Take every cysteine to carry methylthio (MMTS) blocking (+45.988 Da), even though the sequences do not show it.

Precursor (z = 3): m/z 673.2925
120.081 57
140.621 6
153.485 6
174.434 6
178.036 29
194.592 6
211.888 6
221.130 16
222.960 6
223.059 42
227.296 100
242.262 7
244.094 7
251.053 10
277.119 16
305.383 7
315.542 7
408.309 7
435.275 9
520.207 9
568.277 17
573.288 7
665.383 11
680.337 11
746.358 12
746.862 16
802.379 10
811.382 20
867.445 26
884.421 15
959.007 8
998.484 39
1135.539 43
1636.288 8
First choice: CTFEDQIHMSDMVFLR (prob. 0.90)
PTMs: only the fixed ones; Error: -0.5 ppm; Intensity explained: 58%; Observed mass: 2016.856 Da; Residues the ladder does not order: C1-T2, F3-E4, D5-I7, S10-D11, M12-V13, F14-R16
Matched peaks:
| m/z | ion |
|---|---|
| 120.08 | Imm-F |
| 223.06 | a2 |
| 244.09 | internal DQ |
| 251.05 | b2 |
| 277.12 | internal FE |
| 435.28 | y3 |
| 520.21 | internal FEDQ |
| 568.28 | y9^2 |
| 665.38 | y5 |
| 680.34 | y11-NH3^2 |
| 746.36 | y12^2 |
| 746.86 | y12^2+i |
| 802.38 | y13-NH3^2 |
| 867.45 | y7 |
| 884.42 | y14^2 |
| 998.48 | y8 |
| 1135.54 | y9 |

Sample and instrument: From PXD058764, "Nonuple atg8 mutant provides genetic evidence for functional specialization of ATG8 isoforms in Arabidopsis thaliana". Origin (species): Arabidopsis thaliana. Sample conditions: strain: Col-0; material: seedlings, 7-day-old; extract: streptavidin pull-down of biotinylated proteins, on-bead trypsin digest. The peptides come from proteins digested with trypsin. Acquisition: HCD on Orbitrap Exploris 480.